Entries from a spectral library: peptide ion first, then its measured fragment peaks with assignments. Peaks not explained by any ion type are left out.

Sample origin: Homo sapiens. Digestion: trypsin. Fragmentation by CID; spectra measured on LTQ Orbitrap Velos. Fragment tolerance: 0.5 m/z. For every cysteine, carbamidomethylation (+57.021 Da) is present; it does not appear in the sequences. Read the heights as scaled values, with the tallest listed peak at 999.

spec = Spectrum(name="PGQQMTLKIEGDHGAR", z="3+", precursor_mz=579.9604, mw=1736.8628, mz=[283.10, 427.84, 440.21, 441.25, 490.30, 491.84, 499.52, 599.01, 612.28, 650.04, 664.50, 728.54, 741.34, 742.33, 756.35, 792.58, 821.06, 854.44, 855.47], RelativeIntensity=[211, 206, 999, 216, 221, 335, 284, 208, 657, 340, 396, 360, 862, 259, 274, 216, 948, 462, 230], label=["b3", "y8^2", "y4", "y4 iso1", "b9-H2O^2", "y9^2", "b9^2", "y11^2", "y6", "b12^2", "y12^2", "y13^2", "y7", "y7 iso1", "b7", "y14^2", "y15^2", "y8", "y8 iso1"])
Match probability: 0.99